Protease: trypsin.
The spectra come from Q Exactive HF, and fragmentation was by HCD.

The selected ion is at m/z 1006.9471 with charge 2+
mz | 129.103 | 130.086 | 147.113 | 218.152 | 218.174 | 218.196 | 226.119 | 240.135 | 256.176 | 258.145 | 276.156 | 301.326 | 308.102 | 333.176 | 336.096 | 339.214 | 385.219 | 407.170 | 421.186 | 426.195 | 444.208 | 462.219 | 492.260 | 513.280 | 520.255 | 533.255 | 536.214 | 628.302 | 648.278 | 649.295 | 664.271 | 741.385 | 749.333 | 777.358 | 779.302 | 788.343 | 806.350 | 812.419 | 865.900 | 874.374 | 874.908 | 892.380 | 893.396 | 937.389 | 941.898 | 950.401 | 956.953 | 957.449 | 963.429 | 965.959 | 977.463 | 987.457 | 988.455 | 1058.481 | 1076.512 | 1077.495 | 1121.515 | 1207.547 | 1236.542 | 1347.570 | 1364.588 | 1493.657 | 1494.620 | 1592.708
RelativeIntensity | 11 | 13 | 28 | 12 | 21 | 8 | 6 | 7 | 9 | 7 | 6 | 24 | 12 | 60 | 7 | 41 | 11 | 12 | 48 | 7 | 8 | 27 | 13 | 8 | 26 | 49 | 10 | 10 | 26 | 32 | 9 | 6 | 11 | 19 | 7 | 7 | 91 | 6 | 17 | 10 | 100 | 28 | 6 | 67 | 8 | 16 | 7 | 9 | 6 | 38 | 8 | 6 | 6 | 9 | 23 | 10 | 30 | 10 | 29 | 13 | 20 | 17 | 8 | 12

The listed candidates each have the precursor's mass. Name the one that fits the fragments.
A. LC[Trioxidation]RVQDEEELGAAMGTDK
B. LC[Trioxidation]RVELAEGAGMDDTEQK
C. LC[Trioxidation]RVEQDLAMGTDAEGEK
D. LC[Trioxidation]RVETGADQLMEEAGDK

Answer: C

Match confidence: probable
Peak annotations:
* 147.113 = y1
* 276.156 = y2
* 333.176 = y3
* 462.219 = y4
* 533.255 = y5
* 648.278 = y6
* 749.333 = y7
* 806.350 = y8
* 937.389 = y9
* 1121.515 = y11
* 1236.542 = y12
* 1364.588 = y13
* 1493.657 = y14
* 1592.708 = y15
* 874.908 = y16++
* 950.401 = y17++
* 421.186 = b3
* 520.255 = b4
* 649.295 = b5
* 777.358 = b6
* 892.380 = b7
* 1076.512 = b9
* 1207.547 = b10
* 129.103 = y1-H2O
* 130.086 = y1-NH3
* 258.145 = y2-H2O
* 444.208 = y4-H2O
* 788.343 = y8-H2O
* 1347.570 = y13-NH3
* 865.900 = y16-H2O++
* 941.898 = y17-NH3++
* 874.374 = b7-H2O
* 987.457 = b8-H2O
* 1058.481 = b9-H2O
* 492.260 = a4
* 256.176 = internal-RV
* 308.102 = internal-C[Trioxidation]R
* 385.219 = internal-RVE
* 407.170 = internal-C[Trioxidation]RV
* 513.280 = internal-RVEQ
* 536.214 = internal-C[Trioxidation]RVE
* 988.455 = b8-H2O iso1